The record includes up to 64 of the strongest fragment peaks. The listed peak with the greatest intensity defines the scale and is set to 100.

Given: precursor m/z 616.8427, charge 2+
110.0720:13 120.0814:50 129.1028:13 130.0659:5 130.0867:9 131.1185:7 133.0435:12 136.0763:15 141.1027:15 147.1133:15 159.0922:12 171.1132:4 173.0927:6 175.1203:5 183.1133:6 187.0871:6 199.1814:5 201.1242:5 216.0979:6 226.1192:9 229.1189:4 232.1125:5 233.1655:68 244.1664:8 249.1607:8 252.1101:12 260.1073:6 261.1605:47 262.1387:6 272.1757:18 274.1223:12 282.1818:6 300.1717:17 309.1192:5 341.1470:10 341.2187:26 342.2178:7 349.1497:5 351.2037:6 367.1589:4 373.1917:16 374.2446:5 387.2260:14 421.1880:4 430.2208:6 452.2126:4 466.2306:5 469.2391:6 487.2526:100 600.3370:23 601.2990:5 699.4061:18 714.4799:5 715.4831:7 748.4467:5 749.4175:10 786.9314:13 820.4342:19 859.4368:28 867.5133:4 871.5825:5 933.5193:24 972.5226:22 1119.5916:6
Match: LFLC(+57.02)VLPQDK
Assignment confidence: 99%
Molecular formula: C57H93N13O15S; Calculated monoisotopic mass: 1231.6635 Da; Bonds covered: 8 of 9; From protein: TBC1 domain family member 5 (TBC1D5, Q92609); Residues: 93-102; Taxon: Homo sapiens; Neutral mass: 1231.671 Da
Ions assigned:
147.1133  y1
262.1387  y2
487.2526  y4
600.3370  y5
699.4061  y6
859.4368  y7
430.2208  y7++
972.5226  y8
1119.5916  y9
261.1605  b2
374.2446  b3
129.1028  y1-H2O
130.0867  y1-NH3
469.2391  y4-H2O
233.1655  a2
226.1192  PQ internal
232.1125  C(+57.02)V-CO internal
260.1073  C(+57.02)V internal
274.1223  LC(+57.02) internal
341.1470  PQD internal
373.1917  LC(+57.02)V internal
120.0814  imm. F
133.0435  imm. C(cam)

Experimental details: This sample is of Homo sapiens origin. The enzyme used for digestion was trypsin. Peptides were fragmented with HCD and the spectra were recorded on Q Exactive.